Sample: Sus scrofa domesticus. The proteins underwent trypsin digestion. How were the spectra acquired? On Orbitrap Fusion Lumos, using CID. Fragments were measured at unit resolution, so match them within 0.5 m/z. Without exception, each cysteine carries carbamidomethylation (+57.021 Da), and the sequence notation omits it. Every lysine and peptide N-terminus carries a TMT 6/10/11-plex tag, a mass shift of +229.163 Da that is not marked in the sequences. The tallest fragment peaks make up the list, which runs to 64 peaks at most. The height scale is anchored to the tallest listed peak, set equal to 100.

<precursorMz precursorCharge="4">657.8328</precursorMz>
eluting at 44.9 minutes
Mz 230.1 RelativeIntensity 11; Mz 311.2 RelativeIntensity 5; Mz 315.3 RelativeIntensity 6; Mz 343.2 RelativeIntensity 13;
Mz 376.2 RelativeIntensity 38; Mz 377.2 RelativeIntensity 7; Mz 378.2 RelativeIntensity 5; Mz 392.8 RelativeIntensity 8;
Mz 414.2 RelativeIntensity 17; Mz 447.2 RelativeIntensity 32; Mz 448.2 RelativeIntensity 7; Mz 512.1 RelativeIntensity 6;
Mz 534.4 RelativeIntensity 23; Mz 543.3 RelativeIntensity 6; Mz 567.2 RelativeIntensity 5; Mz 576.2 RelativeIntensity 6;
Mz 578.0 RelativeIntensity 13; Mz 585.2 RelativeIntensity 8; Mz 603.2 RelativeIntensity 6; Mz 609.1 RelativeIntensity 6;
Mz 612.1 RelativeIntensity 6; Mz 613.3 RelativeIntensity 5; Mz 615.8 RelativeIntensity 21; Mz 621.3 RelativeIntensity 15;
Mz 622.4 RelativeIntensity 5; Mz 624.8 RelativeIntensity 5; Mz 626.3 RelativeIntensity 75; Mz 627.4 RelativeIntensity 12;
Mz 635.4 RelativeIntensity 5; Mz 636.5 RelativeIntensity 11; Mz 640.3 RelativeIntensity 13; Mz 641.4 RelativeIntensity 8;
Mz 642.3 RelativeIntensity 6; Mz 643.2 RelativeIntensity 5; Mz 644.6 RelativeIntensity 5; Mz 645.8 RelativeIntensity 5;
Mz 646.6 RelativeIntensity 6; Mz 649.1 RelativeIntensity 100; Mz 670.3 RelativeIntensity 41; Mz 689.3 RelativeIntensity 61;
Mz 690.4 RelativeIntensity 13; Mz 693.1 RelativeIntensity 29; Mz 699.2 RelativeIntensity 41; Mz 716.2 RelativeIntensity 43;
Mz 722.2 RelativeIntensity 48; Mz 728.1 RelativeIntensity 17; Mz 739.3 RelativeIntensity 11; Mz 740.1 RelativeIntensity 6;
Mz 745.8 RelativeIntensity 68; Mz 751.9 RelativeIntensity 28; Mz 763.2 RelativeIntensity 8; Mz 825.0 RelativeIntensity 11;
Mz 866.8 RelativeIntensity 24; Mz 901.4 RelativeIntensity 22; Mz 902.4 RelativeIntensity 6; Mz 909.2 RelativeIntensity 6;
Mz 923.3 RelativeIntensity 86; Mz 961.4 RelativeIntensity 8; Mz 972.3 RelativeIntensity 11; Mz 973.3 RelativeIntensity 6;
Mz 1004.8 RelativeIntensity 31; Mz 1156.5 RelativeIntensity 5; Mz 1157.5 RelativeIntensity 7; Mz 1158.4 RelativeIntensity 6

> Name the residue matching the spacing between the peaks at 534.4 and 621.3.
Taking the difference yields 86.9, in agreement with serine (S), residue mass 87.0.

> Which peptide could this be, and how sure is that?
AHAFVVDCSDREDIYSSAK
P(correct): 99%

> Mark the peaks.
649.1 = y9++, 923.3 = b14++, 670.3 = b15+++, 699.2 = b16+++, 376.2 = y1, 447.2 = y2, 1004.8 = b15++, 751.9 = b18+++, 866.8 = b13++, 534.4 = y3, 615.8 = b14+++, 728.1 = b17+++, 621.3 = y4, 640.3 = y9-H2O++, 578.0 = b13+++, 392.8 = y5++, 448.2 = y2 M+1, 377.2 = y1 M+1, 622.4 = y4 M+1, 311.2 = y4++